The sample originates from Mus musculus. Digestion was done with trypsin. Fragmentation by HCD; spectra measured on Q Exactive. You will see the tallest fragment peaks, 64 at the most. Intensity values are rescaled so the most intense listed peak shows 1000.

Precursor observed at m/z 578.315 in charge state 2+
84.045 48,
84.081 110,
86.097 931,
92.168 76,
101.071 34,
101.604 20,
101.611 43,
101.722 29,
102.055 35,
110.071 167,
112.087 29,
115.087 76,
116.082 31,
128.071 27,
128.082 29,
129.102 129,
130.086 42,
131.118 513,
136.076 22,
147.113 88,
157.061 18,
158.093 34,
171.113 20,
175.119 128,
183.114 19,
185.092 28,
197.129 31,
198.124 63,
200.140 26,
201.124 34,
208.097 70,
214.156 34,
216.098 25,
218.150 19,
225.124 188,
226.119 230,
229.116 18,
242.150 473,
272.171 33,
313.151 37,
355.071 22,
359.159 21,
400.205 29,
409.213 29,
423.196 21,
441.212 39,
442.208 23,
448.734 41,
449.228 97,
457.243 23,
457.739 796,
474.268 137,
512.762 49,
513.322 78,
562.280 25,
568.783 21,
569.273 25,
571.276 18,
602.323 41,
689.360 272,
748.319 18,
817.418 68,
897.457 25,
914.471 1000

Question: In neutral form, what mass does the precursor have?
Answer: 1154.615 Da, where the mass equals 2 times (m/z − 1.00728).

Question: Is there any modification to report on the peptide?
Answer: Modifications to report: none.

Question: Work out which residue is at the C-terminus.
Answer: Arginine, i.e. R.

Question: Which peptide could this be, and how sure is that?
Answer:
  LQPQSQPTTR: 0.99

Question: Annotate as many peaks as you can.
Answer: [(175.119, "y1"), (474.268, "y4"), (602.323, "y5"), (689.360, "y6"), (817.418, "y7"), (409.213, "y7^2+"), (914.471, "y8"), (457.739, "y8^2+"), (242.150, "b2"), (158.093, "y1-NH3"), (457.243, "y4-NH3"), (400.205, "y7-H2O^2+"), (448.734, "y8-H2O^2+"), (449.228, "y8-NH3^2+"), (512.762, "y9-H2O^2+"), (225.124, "b2-NH3"), (214.156, "a2"), (198.124, "int QP-CO"), (216.098, "int QS"), (226.119, "int QP"), (313.151, "int PQS"), (441.212, "int QPQS"), (84.045, "imm. Q-NH3"), (86.097, "imm. L/I"), (101.071, "imm. Q"), (112.087, "imm. R-NH3")]